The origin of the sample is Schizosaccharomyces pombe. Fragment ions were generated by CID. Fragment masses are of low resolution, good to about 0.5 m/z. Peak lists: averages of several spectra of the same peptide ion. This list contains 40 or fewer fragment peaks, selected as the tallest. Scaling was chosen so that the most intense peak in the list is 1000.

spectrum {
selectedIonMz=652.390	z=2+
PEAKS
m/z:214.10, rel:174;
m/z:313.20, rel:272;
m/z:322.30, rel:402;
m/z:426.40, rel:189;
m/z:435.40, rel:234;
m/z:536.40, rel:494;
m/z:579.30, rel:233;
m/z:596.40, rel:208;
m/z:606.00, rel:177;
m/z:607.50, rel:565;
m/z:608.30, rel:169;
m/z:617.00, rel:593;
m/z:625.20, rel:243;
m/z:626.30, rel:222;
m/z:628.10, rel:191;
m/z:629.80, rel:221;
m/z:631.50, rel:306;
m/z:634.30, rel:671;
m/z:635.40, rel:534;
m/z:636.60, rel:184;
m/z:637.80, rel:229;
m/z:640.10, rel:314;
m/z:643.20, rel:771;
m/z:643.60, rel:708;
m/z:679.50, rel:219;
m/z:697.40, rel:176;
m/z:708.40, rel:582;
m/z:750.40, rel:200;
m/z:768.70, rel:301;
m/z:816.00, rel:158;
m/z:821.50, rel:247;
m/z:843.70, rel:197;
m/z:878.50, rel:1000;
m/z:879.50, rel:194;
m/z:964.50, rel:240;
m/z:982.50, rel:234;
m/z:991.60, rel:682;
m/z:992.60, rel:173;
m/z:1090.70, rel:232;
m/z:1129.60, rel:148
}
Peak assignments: [(322.30, "y2+"), (435.40, "y3+"), (536.40, "y4+"), (607.50, "y5+"), (708.40, "y6+"), (821.50, "y7+"), (878.50, "y8+"), (991.60, "y9+"), (1090.70, "y10+"), (214.10, "b2+"), (313.20, "b3+"), (426.40, "b4+"), (596.40, "b6+"), (697.40, "b7+"), (982.50, "b10+"), (1129.60, "b11+"), (579.30, "b6-NH3+"), (679.50, "b7-H2O+"), (750.40, "b8-H2O+"), (643.20, "precursor-H2O++"), (879.50, "y8+ isotope"), (992.60, "y9+ isotope")]
Proposed peptide: VNVIGLTATLFR, 99%
Monoisotopic mass: 1302.7660 Da | Source protein: Putative mitochondrial ATP-dependent helicase irc3 (irc3, Q1MTR1) | Organism: Schizosaccharomyces pombe